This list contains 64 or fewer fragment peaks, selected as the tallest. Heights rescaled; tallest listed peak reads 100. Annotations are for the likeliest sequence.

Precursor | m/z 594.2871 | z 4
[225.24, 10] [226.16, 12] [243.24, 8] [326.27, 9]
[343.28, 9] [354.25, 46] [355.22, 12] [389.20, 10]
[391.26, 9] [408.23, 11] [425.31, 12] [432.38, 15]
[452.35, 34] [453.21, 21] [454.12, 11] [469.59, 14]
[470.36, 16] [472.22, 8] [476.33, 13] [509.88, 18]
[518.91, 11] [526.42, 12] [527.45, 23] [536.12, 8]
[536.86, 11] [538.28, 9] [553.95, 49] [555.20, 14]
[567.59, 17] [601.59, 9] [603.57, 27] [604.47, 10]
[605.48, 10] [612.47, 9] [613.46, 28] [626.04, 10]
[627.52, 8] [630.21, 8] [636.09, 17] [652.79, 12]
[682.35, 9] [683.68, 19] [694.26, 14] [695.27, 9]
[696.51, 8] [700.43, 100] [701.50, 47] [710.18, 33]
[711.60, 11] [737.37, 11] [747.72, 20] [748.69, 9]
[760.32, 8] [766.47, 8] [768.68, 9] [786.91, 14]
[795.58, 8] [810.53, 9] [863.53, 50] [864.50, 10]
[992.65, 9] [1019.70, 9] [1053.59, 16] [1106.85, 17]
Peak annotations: 225.24 = b2-H2O, 226.16 = b2-NH3, 243.24 = b2, 343.28 = a3, 354.25 = b3-NH3, 355.22 = b3-NH3 M+1, 389.20 = y3, 432.38 = y7++, 452.35 = b4-H2O, 470.36 = b4, 526.42 = y4, 553.95 = y9++, 603.57 = y10++, 613.46 = y5, 626.04 = b11-H2O++, 700.43 = y6, 701.50 = y6 M+1, 710.18 = y12++, 863.53 = y7, 864.50 = y7 M+1, 992.65 = y8, 1053.59 = b9-NH3
Proposed peptides:
1) QNQVKDNENVVNEYSSHLEK (0.99)
Mods: none | Chemical formula: C99H156N30O38 | Monoisotopic mass: 2373.1197 Da | Precursor error: -0.2 ppm | Matched intensity: 53% | Bonds covered: 11 of 19 | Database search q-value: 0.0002 | Neutral mass: 2373.119 Da

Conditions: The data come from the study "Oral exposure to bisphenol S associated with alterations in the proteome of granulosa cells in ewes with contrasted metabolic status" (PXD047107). Material from Ovis aries was analysed. The sample: strain: Ile-de-France; material: granulosa cells from preovulatory follicles; fraction: gel band 1. Peptides were produced with trypsin as the protease. MS instrument: LTQ Orbitrap Velos. Low-resolution MS/MS; allow 0.5 m/z on fragment masses.